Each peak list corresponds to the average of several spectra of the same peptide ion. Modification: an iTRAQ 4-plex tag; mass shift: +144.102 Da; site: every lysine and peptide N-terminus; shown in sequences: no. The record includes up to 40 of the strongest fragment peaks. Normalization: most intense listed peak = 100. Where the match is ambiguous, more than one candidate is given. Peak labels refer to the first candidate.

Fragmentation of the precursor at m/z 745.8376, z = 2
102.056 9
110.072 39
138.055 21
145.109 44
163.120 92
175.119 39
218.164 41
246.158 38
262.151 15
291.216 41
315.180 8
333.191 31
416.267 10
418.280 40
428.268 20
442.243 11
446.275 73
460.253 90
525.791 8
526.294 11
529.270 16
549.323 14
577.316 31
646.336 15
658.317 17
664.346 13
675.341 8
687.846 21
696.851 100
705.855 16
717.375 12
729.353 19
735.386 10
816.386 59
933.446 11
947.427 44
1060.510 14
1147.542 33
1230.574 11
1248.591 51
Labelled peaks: y1 = 175.12; y2 = 262.15; y4 = 460.25; b1 = 246.16; b2 = 333.19; b3 = 446.28; b4 = 577.32; b5 = 664.35; b6 = 735.39; y4-H2O = 442.24; y5-H3PO4 = 529.27; y6-H3PO4 = 658.32; y7-H3PO4 = 729.35; y8-H3PO4 = 816.39; y9-H3PO4 = 947.43; y10-H3PO4 = 1060.51; y11-H3PO4 = 1147.54; b2-H2O = 315.18; b3-H2O = 428.27; b5-H2O = 646.34; b6-H2O = 717.38; b8-H3PO4 = 933.45; a1 = 218.16; a3 = 418.28; a4 = 549.32; prec-H3PO4++ = 696.85; E immonium = 102.06; whole tag = 145.11
Candidate: TSLMSAES[+79.9663]PTSR, 98%
Modified residues: phosphorylation on S8
Calculated mass: 1489.6606 Da
Explained intensity: 73%
Cleavages seen: 9 of 11
Protein: Presenilin-2 (Psen2, Q61144)
Order not shown by the fragments: E7-S8, P9-T10

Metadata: Sample from Mus musculus. Peptides were fragmented with HCD.